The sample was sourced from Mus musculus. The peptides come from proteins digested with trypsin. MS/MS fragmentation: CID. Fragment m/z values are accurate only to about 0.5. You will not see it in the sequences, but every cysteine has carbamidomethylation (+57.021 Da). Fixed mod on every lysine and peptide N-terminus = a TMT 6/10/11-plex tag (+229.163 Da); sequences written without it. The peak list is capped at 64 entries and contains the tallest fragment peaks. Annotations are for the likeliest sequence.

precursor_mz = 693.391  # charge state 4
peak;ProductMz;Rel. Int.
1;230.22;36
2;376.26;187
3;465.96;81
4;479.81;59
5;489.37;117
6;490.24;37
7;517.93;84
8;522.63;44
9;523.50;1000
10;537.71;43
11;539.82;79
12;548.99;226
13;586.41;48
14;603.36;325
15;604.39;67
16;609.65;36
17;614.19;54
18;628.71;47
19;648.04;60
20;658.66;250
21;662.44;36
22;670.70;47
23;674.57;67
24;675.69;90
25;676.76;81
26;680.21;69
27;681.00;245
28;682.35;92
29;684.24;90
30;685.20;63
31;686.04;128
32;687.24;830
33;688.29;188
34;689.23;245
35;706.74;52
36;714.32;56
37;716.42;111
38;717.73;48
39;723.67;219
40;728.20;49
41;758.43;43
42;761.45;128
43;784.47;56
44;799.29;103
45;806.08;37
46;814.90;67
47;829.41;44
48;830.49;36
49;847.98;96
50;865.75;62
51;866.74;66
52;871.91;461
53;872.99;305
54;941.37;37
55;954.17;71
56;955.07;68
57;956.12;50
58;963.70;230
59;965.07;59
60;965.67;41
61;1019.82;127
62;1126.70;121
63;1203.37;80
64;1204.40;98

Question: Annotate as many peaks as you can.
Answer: [(376.26, "y_1 +K"), (489.37, "y_2 +L"), (603.36, "y_3 +N"), (716.42, "y_4 +I"), (1126.70, "y_8"), (784.47, "y_11^2 +RRE"), (523.50, "y_11^3"), (687.24, "b_4"), (758.43, "b_10^2"), (548.99, "b_11^3 +E"), (871.91, "b_12^2 +P"), (686.04, "b_15^3 +LSL"), (723.67, "b_16^3 +I"), (761.45, "b_17^3 +N"), (799.29, "b_18^3 +L"), (586.41, "y_3-NH3"), (689.23, "prec-H2O^4"), (490.24, "y_2+i"), (604.39, "y_3+i"), (688.29, "b_4+i")]

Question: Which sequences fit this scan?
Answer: GVWDTNWDRREPLSLINLK
Estimated confidence: very high, 99%

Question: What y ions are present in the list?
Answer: y1, y2, y3, y4, y8 and y11.